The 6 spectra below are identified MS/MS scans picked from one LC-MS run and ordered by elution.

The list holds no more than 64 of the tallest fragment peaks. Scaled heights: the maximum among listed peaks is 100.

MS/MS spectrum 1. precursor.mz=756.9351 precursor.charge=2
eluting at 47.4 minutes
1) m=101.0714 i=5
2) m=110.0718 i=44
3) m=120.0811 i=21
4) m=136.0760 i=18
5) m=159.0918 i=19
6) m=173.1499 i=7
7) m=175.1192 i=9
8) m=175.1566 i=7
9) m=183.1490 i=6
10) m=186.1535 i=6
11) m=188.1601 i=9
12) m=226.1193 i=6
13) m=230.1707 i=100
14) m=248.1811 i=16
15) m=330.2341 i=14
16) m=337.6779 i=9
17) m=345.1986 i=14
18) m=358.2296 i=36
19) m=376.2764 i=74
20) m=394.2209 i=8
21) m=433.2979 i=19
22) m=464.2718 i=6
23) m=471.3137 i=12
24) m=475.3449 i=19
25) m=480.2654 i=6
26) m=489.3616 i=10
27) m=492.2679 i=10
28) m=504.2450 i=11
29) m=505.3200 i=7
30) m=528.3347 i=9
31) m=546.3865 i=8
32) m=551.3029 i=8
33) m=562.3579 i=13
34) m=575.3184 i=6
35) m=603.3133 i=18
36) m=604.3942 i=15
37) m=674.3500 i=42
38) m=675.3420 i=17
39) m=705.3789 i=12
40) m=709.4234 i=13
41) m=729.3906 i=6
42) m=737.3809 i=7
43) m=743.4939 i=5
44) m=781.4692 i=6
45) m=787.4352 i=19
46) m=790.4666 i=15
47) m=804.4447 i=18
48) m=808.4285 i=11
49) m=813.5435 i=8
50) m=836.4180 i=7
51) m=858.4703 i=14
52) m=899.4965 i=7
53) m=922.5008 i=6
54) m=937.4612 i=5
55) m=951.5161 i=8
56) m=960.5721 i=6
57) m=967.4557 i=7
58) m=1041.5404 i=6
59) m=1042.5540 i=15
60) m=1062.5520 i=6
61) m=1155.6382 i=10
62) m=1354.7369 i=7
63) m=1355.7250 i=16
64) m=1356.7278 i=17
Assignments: y(1)+ (376.2764); y(2)+ (562.3579); y(3)+ (709.4234); y(6)+ (1042.5540); y(7)+ (1155.6382); b(1)+ (358.2296); b(2)+ (471.3137); b(3)+ (528.3347); b(5)+ (804.4447); b(6)+ (951.5161); a(1)+ (330.2341); Q immonium (101.0714); F immonium (120.0811); W immonium (159.0918); tag ion (230.1707)
Best hit: [TMT6plex]-QIGFEFWK[TMT6plex] (prob. 0.99)
Formula: C69[13C]8H111N13[15N]2O16; Precursor error: +0.9 ppm; Bond coverage: 6 of 7; Precursor neutral mass: 1511.856 Da

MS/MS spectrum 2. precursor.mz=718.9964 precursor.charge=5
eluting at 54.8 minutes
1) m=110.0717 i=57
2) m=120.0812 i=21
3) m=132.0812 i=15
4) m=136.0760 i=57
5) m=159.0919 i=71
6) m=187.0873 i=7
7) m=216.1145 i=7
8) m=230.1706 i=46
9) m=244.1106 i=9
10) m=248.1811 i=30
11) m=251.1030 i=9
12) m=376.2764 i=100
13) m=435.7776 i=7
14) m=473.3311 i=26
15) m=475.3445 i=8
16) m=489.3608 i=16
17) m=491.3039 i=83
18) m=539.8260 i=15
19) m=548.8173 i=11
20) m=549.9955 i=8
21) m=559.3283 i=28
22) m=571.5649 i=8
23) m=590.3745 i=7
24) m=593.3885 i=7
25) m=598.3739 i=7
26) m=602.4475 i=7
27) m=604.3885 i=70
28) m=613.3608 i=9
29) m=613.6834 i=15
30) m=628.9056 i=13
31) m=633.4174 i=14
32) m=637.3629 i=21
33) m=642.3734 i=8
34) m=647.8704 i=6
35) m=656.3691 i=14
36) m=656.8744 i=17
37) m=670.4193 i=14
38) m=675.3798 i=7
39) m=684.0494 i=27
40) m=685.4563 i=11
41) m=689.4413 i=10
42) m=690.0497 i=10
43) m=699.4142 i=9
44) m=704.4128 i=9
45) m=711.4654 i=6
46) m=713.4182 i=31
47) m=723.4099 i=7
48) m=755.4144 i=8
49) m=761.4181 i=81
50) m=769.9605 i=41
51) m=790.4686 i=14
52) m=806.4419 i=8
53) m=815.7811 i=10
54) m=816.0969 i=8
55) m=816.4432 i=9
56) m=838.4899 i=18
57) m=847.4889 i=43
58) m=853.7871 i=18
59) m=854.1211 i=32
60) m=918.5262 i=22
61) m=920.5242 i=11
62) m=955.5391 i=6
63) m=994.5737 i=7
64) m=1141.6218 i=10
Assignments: y(1)+ (376.2764); y(2)+ (491.3039); y(3)+ (604.3885); y(4)+ (790.4686); y(5)+ (847.4889); y(6)+ (918.5262); b(4)++ (435.7776); b(6)++ (539.8260); b(7)++ (613.3608); b(8)++ (656.8744); b(9)++ (713.4182); b(10)++ (769.9605); b(11)++ (838.4899); b(11)+++ (559.3283); b(12)+++ (613.6834); b(13)++ (955.5391); b(13)+++ (637.3629); b(14)+++ (656.3691); b(15)+++ (690.0497); b(17)++ (1141.6218); b(17)+++ (761.4181); b(19)+++ (853.7871); b(8)-H2O++ (647.8704); b(9)-H2O++ (704.4128); GW-CO internal (216.1145); GW internal (244.1106); H immonium (110.0717); F immonium (120.0812); Y immonium (136.0760); W immonium (159.0919); tag ion (230.1706); b(19)+++ isotope (854.1211)
Best hit: [TMT6plex]-GK[TMT6plex]PEAHFSLIHYAGTVDYNIAGWLDK[TMT6plex] with an M+1 precursor (prob. 0.95)
Formula: C159[13C]12H256N37[15N]3O44; Bond coverage: 19 of 25; Precursor neutral mass: 3589.946 Da (M+1 peak)

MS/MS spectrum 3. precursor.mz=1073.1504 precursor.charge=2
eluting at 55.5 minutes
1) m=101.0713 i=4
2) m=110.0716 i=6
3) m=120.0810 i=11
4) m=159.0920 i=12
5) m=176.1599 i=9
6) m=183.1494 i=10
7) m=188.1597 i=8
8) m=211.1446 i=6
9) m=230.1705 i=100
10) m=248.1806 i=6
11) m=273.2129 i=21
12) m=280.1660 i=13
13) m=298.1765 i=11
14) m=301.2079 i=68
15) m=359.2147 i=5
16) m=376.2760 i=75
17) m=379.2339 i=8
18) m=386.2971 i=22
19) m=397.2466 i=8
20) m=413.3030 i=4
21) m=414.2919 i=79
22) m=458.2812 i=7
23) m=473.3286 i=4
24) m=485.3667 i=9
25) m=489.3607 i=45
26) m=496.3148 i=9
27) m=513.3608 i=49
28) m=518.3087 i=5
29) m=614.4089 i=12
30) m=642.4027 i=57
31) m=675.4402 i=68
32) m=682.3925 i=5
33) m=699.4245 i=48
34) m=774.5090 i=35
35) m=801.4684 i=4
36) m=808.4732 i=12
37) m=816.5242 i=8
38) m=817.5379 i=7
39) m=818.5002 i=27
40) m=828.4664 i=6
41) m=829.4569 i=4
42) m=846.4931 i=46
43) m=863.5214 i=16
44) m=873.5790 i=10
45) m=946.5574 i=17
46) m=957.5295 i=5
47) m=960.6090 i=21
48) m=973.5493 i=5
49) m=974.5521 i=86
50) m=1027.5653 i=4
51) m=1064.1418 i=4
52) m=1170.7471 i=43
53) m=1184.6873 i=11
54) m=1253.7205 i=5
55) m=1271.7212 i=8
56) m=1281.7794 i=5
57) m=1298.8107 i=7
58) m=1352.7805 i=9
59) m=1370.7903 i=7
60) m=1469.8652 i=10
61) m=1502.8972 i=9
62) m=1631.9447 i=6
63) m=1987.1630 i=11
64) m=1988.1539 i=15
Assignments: y(1)+ (376.2760); y(2)+ (489.3607); y(3)+ (675.4402); y(4)+ (774.5090); y(5)+ (873.5790); y(6)+ (960.6090); y(8)+ (1170.7471); y(9)+ (1298.8107); y(11)+ (1502.8972); y(12)+ (1631.9447); b(1)+ (301.2079); b(2)+ (414.2919); b(3)+ (513.3608); b(4)+ (642.4027); b(5)+ (699.4245); b(6)+ (846.4931); b(7)+ (974.5521); b(9)+ (1184.6873); b(10)+ (1271.7212); b(11)+ (1370.7903); b(12)+ (1469.8652); y(9)-NH3+ (1281.7794); b(7)-NH3+ (957.5295); b(10)-H2O+ (1253.7205); b(11)-H2O+ (1352.7805); a(1)+ (273.2129); a(2)+ (386.2971); a(3)+ (485.3667); a(4)+ (614.4089); a(6)+ (818.5002); a(7)+ (946.5574); p-NH3++ (1064.1418); PI-CO internal (183.1494); PI internal (211.1446); PIS-H2O internal (280.1660); PIS internal (298.1765); PISV internal (397.2466); PISVV internal (496.3148); PISVVW internal (682.3925); Q immonium (101.0713); F immonium (120.0810); W immonium (159.0920); tag ion (230.1705)
Best hit: [TMT6plex]-AIVEGFQPISVVWLK[TMT6plex] with an M+1 precursor (prob. 0.99)
Formula: C98[13C]8H168N20[15N]2O24; Bond coverage: 13 of 14; Precursor neutral mass: 2144.286 Da (M+1 peak)

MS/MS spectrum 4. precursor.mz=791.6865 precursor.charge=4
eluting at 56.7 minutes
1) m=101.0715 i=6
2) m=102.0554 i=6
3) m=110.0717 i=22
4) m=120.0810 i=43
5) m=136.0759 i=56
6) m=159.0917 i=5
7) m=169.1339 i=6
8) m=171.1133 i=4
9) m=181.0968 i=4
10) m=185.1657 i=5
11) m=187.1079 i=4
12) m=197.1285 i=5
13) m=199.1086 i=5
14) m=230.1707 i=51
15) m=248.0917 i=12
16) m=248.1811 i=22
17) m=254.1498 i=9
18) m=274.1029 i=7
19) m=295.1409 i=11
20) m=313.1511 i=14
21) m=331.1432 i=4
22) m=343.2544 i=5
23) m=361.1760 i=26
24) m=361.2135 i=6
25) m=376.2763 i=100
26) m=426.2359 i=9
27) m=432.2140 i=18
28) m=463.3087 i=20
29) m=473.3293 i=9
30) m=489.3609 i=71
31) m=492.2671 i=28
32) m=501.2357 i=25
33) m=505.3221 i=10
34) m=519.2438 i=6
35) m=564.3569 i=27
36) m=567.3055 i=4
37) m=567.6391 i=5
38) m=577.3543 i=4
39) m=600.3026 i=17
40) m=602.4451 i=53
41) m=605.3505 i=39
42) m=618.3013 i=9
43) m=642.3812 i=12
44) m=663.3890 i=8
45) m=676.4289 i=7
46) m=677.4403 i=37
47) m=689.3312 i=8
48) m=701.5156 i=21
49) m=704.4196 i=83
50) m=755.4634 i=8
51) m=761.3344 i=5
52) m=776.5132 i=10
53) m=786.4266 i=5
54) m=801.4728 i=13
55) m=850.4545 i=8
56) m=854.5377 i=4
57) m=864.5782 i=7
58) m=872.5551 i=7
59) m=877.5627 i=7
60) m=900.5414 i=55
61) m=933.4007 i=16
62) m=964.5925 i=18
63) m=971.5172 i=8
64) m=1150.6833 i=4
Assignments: y(1)+ (376.2763); y(2)+ (489.3609); y(3)+ (602.4451); y(4)+ (701.5156); y(5)+ (864.5782); b(2)+ (492.2671); b(3)+ (605.3505); b(4)+ (704.4196); b(5)+ (801.4728); b(6)+ (900.5414); a(3)+ (577.3543); a(4)+ (676.4289); VP-CO internal (169.1339); PT-CO internal (171.1133); PT-H2O internal (181.0968); VP internal (197.1285); PT internal (199.1086); TGD internal (274.1029); PTN-H2O internal (295.1409); PTN internal (313.1511); PTNL internal (426.2359); F immonium (120.0810); Y immonium (136.0759); tag ion (230.1707)
Best hit: [TMT6plex]-FDLVPVPTNLYGDFFTGDAYVILK[TMT6plex] with an M+1 precursor (prob. 0.90)
Formula: C147[13C]8H230N28[15N]2O40; Bond coverage: 10 of 23; Precursor neutral mass: 3162.717 Da (M+1 peak)

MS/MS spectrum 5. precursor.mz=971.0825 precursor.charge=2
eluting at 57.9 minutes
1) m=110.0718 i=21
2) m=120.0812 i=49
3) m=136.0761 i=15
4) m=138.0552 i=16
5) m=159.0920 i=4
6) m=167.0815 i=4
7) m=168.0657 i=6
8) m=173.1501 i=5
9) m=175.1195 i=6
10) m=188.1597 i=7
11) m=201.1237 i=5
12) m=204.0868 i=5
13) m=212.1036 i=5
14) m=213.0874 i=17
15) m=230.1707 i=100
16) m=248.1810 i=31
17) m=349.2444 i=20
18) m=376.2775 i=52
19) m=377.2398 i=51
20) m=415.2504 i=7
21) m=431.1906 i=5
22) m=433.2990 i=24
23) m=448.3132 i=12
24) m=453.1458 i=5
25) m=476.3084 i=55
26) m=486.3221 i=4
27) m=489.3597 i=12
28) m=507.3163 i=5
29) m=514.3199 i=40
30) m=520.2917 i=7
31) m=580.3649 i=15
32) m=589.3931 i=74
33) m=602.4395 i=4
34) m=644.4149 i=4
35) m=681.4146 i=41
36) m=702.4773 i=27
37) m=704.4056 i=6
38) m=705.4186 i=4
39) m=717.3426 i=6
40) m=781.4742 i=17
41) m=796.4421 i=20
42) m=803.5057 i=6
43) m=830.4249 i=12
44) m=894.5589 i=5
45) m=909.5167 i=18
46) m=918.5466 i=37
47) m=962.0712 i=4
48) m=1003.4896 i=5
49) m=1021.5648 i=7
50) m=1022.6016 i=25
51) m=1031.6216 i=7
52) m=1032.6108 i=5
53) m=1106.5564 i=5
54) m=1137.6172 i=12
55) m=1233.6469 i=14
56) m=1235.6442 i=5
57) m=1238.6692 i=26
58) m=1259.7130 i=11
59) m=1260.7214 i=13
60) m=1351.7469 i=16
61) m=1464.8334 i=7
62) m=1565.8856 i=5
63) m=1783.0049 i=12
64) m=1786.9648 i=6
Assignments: y(1)+ (376.2775); y(2)+ (433.2990); y(3)+ (580.3649); y(4)+ (681.4146); y(5)+ (796.4421); y(6)+ (909.5167); y(7)+ (1022.6016); y(8)+ (1137.6172); y(9)+ (1238.6692); y(10)+ (1351.7469); y(11)+ (1464.8334); b(1)+ (377.2398); b(2)+ (476.3084); b(3)+ (589.3931); b(4)+ (702.4773); b(6)+ (918.5466); b(7)+ (1031.6216); a(1)+ (349.2444); a(2)+ (448.3132); p-NH3++ (962.0712); F immonium (120.0812); tag ion (230.1707)
Best hit: [TMT6plex]-FVLITDILDTFGK[TMT6plex] with an M+1 precursor (prob. 0.99)
Formula: C87[13C]8H152N16[15N]2O24; Bond coverage: 12 of 12; Precursor neutral mass: 1940.150 Da (M+1 peak)

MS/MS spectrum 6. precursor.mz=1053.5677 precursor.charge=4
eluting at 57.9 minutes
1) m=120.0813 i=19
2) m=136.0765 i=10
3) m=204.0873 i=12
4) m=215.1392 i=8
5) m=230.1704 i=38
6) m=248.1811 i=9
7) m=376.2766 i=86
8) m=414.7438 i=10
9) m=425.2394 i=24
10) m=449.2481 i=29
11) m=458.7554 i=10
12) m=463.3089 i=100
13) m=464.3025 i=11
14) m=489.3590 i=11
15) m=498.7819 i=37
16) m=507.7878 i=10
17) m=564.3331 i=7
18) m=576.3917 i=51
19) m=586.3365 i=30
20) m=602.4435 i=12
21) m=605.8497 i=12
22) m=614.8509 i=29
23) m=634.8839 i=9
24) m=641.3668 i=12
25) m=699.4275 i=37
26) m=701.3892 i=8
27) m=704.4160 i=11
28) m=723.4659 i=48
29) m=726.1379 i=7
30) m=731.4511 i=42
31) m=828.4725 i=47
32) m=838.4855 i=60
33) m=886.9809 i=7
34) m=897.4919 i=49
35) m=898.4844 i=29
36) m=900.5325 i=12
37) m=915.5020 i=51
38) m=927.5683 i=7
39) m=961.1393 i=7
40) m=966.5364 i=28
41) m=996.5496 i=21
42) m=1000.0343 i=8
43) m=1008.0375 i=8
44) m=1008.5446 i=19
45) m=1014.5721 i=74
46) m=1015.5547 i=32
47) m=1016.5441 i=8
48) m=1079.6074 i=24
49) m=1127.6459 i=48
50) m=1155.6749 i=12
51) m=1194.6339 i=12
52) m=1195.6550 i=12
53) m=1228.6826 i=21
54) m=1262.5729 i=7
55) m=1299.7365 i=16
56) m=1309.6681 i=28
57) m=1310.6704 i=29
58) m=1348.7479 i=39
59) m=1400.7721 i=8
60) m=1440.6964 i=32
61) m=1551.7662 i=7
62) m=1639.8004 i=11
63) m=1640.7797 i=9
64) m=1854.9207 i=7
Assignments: y(1)+ (376.2766); y(2)+ (463.3089); y(3)+ (576.3917); y(4)+ (723.4659); y(5)+ (838.4855); y(6)+ (966.5364); y(8)+ (1194.6339); y(9)+ (1309.6681); y(10)+ (1440.6964); y(12)+ (1639.8004); b(3)+ (586.3365); b(4)+ (699.4275); b(5)+ (828.4725); b(6)+ (915.5020); b(7)+ (1014.5721); b(8)+ (1127.6459); b(9)+ (1228.6826); b(10)+ (1299.7365); b(11)+ (1400.7721); y(11)-NH3+ (1551.7662); b(6)-H2O+ (897.4919); b(6)-NH3+ (898.4844); b(7)-H2O+ (996.5496); IT internal (215.1392); F immonium (120.0813); tag ion (230.1704); y(9)+ isotope (1310.6704)
Best hit: [TMT6plex]-LDQIESVITATSANTQLVLETLAQMDDLQDFLSK[TMT6plex] with an M+2 precursor (prob. 0.90); [TMT6plex]-LDQIESVITATSAN[Deamidated]TQLVLETLAQMDDLQDFLSK[TMT6plex] with an M+1 precursor (prob. 0.05)
Formula: C178[13C]8H308N42[15N]2O63S; Bond coverage: 19 of 33; Precursor neutral mass: 4210.242 Da (M+2 peak)

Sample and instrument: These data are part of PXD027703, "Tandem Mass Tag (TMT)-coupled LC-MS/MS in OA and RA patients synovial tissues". Sample source (organism): Homo sapiens. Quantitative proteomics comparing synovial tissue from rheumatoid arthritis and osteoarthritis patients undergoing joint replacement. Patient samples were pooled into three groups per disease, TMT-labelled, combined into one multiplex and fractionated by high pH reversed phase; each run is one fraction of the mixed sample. The sample: run type: fraction series; material: synovial tissue; mixed groups: rheumatoid arthritis pools and osteoarthritis pools; extract: high pH reversed-phase peptide fraction. The peptides come from proteins digested with trypsin. Mass spectrometer: Q Exactive. Fragmentation method: HCD.